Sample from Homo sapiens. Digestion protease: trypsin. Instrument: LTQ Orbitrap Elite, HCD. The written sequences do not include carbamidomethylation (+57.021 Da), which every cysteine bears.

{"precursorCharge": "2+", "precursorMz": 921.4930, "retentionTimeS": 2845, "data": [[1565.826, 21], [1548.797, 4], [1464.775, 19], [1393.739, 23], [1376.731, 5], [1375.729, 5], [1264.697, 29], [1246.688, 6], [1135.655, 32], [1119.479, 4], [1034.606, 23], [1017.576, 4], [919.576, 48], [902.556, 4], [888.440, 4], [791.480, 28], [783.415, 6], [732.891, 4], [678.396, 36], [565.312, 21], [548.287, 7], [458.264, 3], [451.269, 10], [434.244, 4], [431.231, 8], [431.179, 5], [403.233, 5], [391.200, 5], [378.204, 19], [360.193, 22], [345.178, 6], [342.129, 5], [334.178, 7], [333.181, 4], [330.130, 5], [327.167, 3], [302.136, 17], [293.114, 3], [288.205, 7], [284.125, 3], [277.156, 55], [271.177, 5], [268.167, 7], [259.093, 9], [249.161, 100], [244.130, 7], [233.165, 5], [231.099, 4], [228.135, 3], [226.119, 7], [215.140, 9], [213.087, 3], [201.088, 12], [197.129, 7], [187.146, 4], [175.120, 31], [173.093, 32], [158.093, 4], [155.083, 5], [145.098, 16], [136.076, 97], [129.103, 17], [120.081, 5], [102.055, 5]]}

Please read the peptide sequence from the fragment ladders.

The neutral mass is 1840.971 Da for the 2+ precursor at m/z 921.4930.

The y series goes from the C-terminus, and its starting value is water plus a proton (19.018):
y1 175.120: +156.102 = R
y2 288.205: +113.085 = L/I
y3 451.269: +163.064 = Y
y4 565.312: +114.043 = N
y5 678.396: +113.084 = L/I
y6 791.480: +113.084 = L/I
y7 919.576: +128.096 = K
y8 1034.606: +115.030 = D
y9 1135.655: +101.049 = T
y10 1264.697: +129.042 = E
y11 1393.739: +129.042 = E
y12 1464.775: +71.036 = A
y13 1565.826: +101.051 = T
From the final y ion to the whole peptide (MH+): 276.15 = tentatively L/I + Y, order unknown

The b series goes from the N-terminus, and its starting value is a proton (1.007):
b2 277.156: +276.149 = tentatively L/I + Y, order unknown
b3 378.204: +101.048 = T

Sequence with mass gaps: <gap 276.149>TAEETDKLLNYLR. Any L could be I.

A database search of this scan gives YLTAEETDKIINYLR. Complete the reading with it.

The gap of 276.149 is YL, calculated 276.147.
The whole peptide comes to 1840.957 Da, against 1840.971 measured.

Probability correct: 99%
Annotation:
mz,ion
175.12,y1
288.21,y2
451.27,y3
565.31,y4
678.40,y5
791.48,y6
919.58,y7
1034.61,y8
1135.66,y9
1264.70,y10
1393.74,y11
1464.78,y12
732.89,y12++
1565.83,y13
783.42,y13++
277.16,b2
378.20,b3
158.09,y1-NH3
271.18,y2-NH3
434.24,y3-NH3
548.29,y4-NH3
902.56,y7-NH3
1017.58,y8-NH3
1246.69,y10-H2O
1375.73,y11-H2O
1548.80,y13-NH3
360.19,b3-H2O
431.23,b4-H2O
249.16,a2
145.10,TA-CO internal
155.08,TA-H2O internal
173.09,TA internal
187.15,LT-CO internal
197.13,LT-H2O internal
201.09,AE internal
213.09,ET-H2O internal
215.14,LT internal
228.14,IN internal
231.10,ET internal
244.13,DK internal
259.09,EE internal
284.13,TAE-H2O internal
302.14,TAE internal
327.17,TDK-H2O internal
330.13,AEE internal
345.18,TDK internal
391.20,INY internal
431.18,TAEE internal
458.26,TDKI internal
102.06,immonium E
136.08,immonium Y
1376.73,y11-H2O 13C